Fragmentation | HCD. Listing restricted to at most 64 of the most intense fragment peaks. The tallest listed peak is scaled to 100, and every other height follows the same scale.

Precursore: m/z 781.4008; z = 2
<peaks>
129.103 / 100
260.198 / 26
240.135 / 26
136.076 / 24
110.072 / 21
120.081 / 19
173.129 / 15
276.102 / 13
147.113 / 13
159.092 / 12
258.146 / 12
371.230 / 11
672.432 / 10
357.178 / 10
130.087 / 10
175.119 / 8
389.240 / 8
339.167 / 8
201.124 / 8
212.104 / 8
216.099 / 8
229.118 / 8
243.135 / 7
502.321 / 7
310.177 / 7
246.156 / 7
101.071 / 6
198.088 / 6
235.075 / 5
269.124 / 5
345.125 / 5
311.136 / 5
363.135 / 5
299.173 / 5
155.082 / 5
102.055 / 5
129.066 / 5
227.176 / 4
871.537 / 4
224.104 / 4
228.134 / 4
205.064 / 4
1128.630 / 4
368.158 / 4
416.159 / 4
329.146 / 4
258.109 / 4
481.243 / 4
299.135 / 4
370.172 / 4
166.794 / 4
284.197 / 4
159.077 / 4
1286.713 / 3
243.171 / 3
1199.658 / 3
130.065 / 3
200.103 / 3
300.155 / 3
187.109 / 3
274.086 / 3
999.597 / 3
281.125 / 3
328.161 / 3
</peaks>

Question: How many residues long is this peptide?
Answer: A total of 15 residues.

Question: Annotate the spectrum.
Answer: 260.20 -> y2 +KI; 389.24 -> y3 +E; 502.32 -> y4 +L; 672.43 -> y6 +GL; 999.60 -> y9 +QAQ; 1128.63 -> y10 +E; 1199.66 -> y11 +A; 129.07 -> b2 +AG; 276.10 -> b3 +M[Oxidation]; 363.14 -> b4 +S; 243.17 -> y2-NH3; 371.23 -> y3-H2O; 212.10 -> b3-CH4SO; 299.14 -> b4-CH4SO; 345.13 -> b4-H2O; 370.17 -> b5-CH4SO; 416.16 -> b5-H2O; 101.07 -> a2; 284.20 -> int GLL; 299.17 -> int QGL; 311.14 -> int AEQ-H2O; 328.16 -> int QAQ; 329.15 -> int AEQ; 102.06 -> E immonium

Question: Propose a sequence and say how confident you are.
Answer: AGM[Oxidation]SAEQAQGLLEKI
ID confidence: 99%
Also possible: -

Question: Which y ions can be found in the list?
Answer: y2, y3, y4, y6, y9, y10 and y11.